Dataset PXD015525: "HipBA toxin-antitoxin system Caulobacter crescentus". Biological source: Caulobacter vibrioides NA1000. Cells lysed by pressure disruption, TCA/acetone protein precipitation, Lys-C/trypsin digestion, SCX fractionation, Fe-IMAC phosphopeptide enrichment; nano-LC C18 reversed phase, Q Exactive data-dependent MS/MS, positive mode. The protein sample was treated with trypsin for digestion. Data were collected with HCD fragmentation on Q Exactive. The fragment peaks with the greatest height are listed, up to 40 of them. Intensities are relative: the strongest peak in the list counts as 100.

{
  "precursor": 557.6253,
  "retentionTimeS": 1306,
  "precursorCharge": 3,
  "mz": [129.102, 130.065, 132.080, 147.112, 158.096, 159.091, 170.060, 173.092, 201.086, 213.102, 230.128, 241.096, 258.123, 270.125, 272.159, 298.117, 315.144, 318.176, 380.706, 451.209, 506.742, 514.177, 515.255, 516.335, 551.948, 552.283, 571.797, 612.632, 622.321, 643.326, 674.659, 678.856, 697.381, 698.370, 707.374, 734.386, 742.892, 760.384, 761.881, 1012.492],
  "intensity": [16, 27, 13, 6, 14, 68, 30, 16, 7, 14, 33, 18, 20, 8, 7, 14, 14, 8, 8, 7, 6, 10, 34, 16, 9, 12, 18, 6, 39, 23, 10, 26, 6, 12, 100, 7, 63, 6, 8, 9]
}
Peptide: WAGLTLPGDEDRRGK
How sure: high, 99%
Calculated mass: 1669.8536 Da | Explained intensity: 65% | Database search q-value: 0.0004 | Taxon: Caulobacter vibrioides | Order taken from the database: P7-D9, E10-D11, R12-G14
Annotated peaks:
y1-H2O	129.102
y1	147.112
W immonium	159.091
a2	230.128
b2	258.123
int GLT	272.159
b3	315.144
y6^2+	380.706
y9-NH3^2+	506.742
int PGDED	514.177
y9^2+	515.255
y4	516.335
precursor-NH3^3+	551.948
precursor-NH3^3+ 13C	552.283
y10^2+	571.797
y11^2+	622.321
y13-H2O^2+	698.370
y13^2+	707.374
y14-NH3^2+	734.386
y14^2+	742.892